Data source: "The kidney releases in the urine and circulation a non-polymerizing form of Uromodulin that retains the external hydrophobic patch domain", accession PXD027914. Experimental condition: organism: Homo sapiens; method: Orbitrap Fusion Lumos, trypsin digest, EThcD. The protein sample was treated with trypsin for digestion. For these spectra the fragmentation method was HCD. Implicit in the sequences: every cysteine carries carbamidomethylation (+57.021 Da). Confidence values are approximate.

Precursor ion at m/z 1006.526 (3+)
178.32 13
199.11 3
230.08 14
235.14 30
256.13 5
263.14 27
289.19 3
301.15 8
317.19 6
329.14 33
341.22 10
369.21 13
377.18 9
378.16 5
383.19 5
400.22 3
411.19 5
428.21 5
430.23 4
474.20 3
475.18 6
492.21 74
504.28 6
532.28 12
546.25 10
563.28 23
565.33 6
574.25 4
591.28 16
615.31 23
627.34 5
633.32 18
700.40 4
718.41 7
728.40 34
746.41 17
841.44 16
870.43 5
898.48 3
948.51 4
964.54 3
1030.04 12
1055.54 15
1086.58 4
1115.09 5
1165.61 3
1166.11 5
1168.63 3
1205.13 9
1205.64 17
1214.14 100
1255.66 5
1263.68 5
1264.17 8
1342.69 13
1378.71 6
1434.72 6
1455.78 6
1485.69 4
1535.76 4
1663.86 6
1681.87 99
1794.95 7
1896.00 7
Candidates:
- YVNDVPTGIYTIPEISSIGKNEHELTK - very high
PTMs: none
Matched intensity: 81%
Cleavages seen: 18 of 26
Observed mass: 3016.556 Da
Stretches of unproven order: Y1-V2, P13-E14, G19-K20, N21-E22, H23-K27
Peaks accounted for: 199.11 internal-PT | 230.08 internal-ND | 235.14 a2 | 256.13 internal-PTG | 263.14 b2 | 329.14 internal-VND | 369.21 internal-PTGI | 377.18 b3 | 428.21 internal-VNDV | 474.20 b4-H2O | 475.18 b4-NH3 | 492.21 b4 | 532.28 internal-PTGIY | 563.28 a5 | 574.25 b5-NH3 | 591.28 b5 | 627.34 y5 | 633.32 internal-PTGIYT | 728.40 y13++ | 841.44 y15++ | 870.43 y7 | 948.51 y17++ | 1030.04 y18++ | 1055.54 y9 | 1086.58 y19++ | 1115.09 y20++ | 1165.61 y21++ | 1166.11 y21++ isotope | 1168.63 y10 | 1205.13 y22-H2O++ | 1205.64 y22-NH3++ | 1214.14 y22++ | 1255.66 y11 | 1263.68 y23++ | 1264.17 y23++ isotope | 1342.69 y12 | 1455.78 y13 | 1663.86 y15-H2O | 1681.87 y15 | 1794.95 y16 | 1896.00 y17